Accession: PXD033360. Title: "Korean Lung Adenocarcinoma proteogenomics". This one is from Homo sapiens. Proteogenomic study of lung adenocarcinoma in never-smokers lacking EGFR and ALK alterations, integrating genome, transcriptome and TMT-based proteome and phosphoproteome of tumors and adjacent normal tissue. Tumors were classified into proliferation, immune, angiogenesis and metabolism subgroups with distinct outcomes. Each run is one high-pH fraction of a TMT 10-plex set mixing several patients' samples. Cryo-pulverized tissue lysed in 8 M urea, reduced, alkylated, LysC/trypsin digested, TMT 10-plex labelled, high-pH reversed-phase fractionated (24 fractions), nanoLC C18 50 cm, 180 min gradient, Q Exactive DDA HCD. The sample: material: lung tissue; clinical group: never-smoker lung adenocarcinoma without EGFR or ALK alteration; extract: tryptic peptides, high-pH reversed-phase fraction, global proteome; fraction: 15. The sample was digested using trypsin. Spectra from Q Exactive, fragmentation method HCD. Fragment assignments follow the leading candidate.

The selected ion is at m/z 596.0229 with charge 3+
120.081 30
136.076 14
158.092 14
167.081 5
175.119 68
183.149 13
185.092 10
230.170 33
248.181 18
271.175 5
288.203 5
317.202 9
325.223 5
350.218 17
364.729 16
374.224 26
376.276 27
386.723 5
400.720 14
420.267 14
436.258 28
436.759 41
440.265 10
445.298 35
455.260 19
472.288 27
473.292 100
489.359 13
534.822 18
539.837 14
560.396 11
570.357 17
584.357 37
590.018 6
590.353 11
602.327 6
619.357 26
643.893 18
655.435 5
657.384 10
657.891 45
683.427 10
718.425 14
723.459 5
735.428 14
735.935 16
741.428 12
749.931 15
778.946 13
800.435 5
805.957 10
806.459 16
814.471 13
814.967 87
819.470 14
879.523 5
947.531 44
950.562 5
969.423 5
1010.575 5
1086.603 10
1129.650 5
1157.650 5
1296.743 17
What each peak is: 120.081 Imm-F; 158.092 y_1-NH3; 167.081 int PS-H2O; 175.119 y_1; 185.092 int PS; 230.170 intact tag; 271.175 y_2-NH3; 288.203 y_2; 317.202 b_1; 374.224 b_2; 420.267 b_6^2; 440.265 b_7-NH3^2; 445.298 a_3; 455.260 y_4-NH3; 472.288 y_4; 473.292 b_3; 534.822 b_9^2; 584.357 b_10^2; 590.018 p-H2O^3; 590.353 p-NH3^3; 602.327 y_5-NH3; 619.357 y_5; 655.435 a_5; 657.384 y_12^2; 657.891 b_11^2; 683.427 b_5; 718.425 y_6; 735.428 y_14^2; 735.935 y_14^2+i; 749.931 b_13^2; 819.470 y_7; 879.523 b_7-NH3; 947.531 y_9; 950.562 b_8-NH3; 1086.603 y_10-NH3
Top candidate: [TMT6plex]-SGVPLRGATVFPSLR
Conf.: near certain
Also possible: none close
Mass error: +0.3 ppm | Share of listed intensity explained: 61% | Cleavages seen: 11 of 14 | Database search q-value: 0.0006 | Organism: Homo sapiens | Measured neutral mass: 1785.047 Da | Cleavage: one end was not made by the enzyme